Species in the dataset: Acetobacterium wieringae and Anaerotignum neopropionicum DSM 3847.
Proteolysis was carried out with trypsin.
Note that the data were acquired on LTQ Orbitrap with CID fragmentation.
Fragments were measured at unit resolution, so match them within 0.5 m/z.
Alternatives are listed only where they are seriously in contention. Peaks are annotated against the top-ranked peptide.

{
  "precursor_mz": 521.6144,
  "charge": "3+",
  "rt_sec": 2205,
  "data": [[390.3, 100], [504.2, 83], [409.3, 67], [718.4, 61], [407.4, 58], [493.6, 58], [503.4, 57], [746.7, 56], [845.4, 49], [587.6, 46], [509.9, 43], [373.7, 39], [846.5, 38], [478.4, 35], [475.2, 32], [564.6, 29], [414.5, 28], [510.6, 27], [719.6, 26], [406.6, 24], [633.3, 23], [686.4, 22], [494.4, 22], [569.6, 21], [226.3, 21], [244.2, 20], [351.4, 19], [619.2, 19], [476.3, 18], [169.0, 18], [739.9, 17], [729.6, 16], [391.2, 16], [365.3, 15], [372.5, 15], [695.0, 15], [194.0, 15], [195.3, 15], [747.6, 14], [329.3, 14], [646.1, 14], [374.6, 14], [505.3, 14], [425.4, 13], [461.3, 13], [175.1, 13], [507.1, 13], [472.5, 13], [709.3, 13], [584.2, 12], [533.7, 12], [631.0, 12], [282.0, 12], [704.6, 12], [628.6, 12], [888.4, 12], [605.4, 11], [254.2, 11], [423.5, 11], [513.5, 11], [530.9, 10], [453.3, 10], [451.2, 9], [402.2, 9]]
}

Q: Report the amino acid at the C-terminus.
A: Arginine, symbol R.

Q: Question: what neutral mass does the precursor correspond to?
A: 1561.821 Da, found by subtracting 1.00728 from the m/z and multiplying the difference by 3.

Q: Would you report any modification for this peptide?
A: No, none.

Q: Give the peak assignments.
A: y1 = 175.1; y6²⁺ = 373.7; y3 = 390.3; y3+i = 391.2; b7²⁺ = 409.3; y7²⁺ = 423.5; y4 = 503.4; b9²⁺ = 530.9; b10²⁺ = 587.6; b5 = 605.4; b11²⁺ = 631.0; b12²⁺ or y12-H2O²⁺ = 695.0; b6 = 718.4; b6+i = 719.6; y6 = 746.7; y6+i = 747.6; y7 = 845.4

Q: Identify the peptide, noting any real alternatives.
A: RGYIDIVNELSQR 99%

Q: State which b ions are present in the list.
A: b5, b6, b7, b9, b10 and b11.